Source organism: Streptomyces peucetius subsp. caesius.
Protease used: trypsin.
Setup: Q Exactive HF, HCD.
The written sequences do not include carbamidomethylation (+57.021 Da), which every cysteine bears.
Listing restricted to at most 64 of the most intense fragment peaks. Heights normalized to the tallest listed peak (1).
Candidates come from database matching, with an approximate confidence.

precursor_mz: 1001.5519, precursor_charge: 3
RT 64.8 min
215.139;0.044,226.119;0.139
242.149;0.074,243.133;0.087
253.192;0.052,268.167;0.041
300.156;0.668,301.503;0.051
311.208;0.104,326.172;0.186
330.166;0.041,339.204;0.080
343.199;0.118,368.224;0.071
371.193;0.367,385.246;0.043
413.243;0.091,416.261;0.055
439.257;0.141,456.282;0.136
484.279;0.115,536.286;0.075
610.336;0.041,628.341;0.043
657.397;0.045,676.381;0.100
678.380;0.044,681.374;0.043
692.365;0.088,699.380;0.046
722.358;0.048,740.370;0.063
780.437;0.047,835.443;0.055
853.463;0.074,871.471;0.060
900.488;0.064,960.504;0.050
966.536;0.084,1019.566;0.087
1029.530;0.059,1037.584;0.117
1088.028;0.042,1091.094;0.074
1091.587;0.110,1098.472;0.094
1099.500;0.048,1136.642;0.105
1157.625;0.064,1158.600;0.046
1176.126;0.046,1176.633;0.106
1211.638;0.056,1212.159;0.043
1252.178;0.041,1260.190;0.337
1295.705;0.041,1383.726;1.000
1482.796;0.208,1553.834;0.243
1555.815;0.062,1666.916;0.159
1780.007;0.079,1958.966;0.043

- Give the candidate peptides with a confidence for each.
  1. LGELAPAGIGGTWLLAVPEKENEQIAAVR, 0.99

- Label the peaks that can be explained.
  y4 (416.261), y6 +QI (657.397), y8 +NE (900.488), y9 +E (1029.530), y10 +K (1157.625), y12 +PE (1383.726), y12++ (692.365), y13 +V (1482.796), y14 +A (1553.834), y15 +L (1666.916), y16 +L (1780.007), y20++ (1091.094), y22++ +GI (1176.126), y23++ +A (1211.638), y24++ +P (1260.190), y25++ +A (1295.705), b3 +LGE (300.156), b4 +L (413.243), b5 +A (484.279), b12-H2O (1019.566), a4 (385.246), a5 (456.282), int EL-CO (215.139), int PAG (226.119), int QI (242.149), int EL (243.133), int AVP (268.167), int VPE (326.172), int PAGI (339.204), int EQI (371.193), y20++ M+1 (1091.587), y22++ M+1 (1176.633)

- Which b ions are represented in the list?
  b3, b4 and b5.

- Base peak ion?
  The signal at m/z 1383.726 corresponds to y12, namely the last 12 residues (PEKENEQIAAVR), charge 1+.